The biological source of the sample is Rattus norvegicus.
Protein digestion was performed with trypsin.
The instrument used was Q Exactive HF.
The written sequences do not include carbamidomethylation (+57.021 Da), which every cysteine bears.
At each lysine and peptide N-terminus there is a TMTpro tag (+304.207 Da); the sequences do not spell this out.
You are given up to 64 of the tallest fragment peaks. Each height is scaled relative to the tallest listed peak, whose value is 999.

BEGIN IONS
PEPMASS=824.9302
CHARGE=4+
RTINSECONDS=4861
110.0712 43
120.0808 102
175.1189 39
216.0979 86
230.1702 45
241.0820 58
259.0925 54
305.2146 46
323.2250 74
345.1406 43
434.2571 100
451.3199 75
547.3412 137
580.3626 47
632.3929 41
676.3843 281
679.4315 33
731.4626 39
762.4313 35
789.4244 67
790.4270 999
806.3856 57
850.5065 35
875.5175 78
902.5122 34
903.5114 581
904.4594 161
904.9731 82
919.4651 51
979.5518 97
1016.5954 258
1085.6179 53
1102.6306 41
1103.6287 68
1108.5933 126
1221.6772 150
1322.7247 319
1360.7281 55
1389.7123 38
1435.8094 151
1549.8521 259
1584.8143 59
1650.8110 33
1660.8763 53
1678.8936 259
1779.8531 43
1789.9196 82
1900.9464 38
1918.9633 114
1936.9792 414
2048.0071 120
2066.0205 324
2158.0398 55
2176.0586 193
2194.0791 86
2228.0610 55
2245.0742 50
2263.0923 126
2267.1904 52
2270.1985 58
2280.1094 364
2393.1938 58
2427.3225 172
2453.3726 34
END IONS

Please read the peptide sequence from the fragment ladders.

The precursor at m/z 824.9302 with charge 4+ has a neutral mass of 3295.692 Da.

y series, C-terminal end first, starting from the mass of water plus a proton (19.018):
y1 175.1189: +156.1011 = R
y ion 850.5065: +675.3876 = a gap (residues unknown)
y ion 979.5518: +129.0453 = E
y ion 1108.5933: +129.0415 = E
y ion 1221.6772: +113.0839 = L/I
y ion 1322.7247: +101.0475 = T
y ion 1435.8094: +113.0847 = L/I
y ion 1549.8521: +114.0427 = N
y ion 1678.8936: +129.0415 = E
y ion 1936.9792: +258.0856 = possibly E + E
y ion 2066.0205: +129.0413 = E
y ion 2194.0791: +128.0586 = Q
From the last y ion to the whole peptide (MH+): 1102.62 = a gap (residues unknown)

b ions in order from the N-terminus, measured from a proton (1.007):
b1 434.2571: +433.2498 = E with the terminal +304.21
b2 547.3412: +113.0841 = L/I
b3 676.3843: +129.0431 = E
b4 790.4270: +114.0427 = N
b5 903.5114: +113.0844 = L/I
b6 1016.5954: +113.0840 = L/I
b7 1103.6287: +87.0333 = S
b9 1360.7281: +257.0994 = perhaps A + W, or C(+57.02) + P, or E + Q (order unknown)

That gives ELENLLSQE[258.0856 Da]ENLTLEE[675.3876 Da]R; these steps do not settle the rest. L = Leu or Ile.

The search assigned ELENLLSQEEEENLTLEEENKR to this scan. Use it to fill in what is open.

EE accounts for the 258.0856 gap (calc. 258.085).
ENK(+304.21) accounts for the 675.3876 gap (calc. 675.388).
Its calculated mass is 3295.692 Da, and the precursor gives 3295.692.

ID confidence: 0.99
Annotation:
b4: 790.4270
b5: 903.5114
y13: 1936.9792
y14: 2066.0205
y8: 1322.7247
b3: 676.3843
y11: 1678.8936
y10: 1549.8521
b6: 1016.5954
y15-H2O: 2176.0586
y9: 1435.8094
y7: 1221.6772
b2: 547.3412
y16-H2O: 2263.0923
y6: 1108.5933
y14-H2O: 2048.0071
y13-H2O: 1918.9633
b1: 434.2571
y5: 979.5518
y15: 2194.0791
int(SQ): 216.0979
y12-H2O: 1789.9196
a5: 875.5175
b7: 1103.6287
int(EE-H2O): 241.0820
b9: 1360.7281
int(EE): 259.0925
y11-H2O: 1660.8763
b7-H2O: 1085.6179
tag ion: 305.2146
int(SQE): 345.1406
y1: 175.1189
a4: 762.4313
y4: 850.5065